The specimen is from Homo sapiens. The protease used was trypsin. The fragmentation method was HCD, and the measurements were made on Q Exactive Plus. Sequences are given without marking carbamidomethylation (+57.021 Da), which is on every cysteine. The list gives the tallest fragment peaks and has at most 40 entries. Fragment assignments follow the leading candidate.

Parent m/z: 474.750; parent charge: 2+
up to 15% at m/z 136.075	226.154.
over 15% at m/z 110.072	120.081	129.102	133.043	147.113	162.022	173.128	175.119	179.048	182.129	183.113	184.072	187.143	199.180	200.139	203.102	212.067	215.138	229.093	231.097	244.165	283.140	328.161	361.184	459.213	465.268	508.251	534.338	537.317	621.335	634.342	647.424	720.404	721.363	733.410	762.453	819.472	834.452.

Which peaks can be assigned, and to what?
120.081 imm F | 175.119 y1 | 212.067 b2-17 | 229.093 b2 | 328.161 b3 | 361.184 y3 | 508.251 y4 | 621.335 y5 | 720.404 y6 | 834.452 y7

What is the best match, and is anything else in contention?
1. NNVLFGER - 99%

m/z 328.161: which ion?
Identity of m/z 328.161: b3 - the first 3 residues (NNV), charge 1+.

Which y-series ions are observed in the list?
y1, y3, y4, y5, y6 and y7.

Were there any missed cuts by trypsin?
No.

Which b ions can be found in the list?
b2 and b3.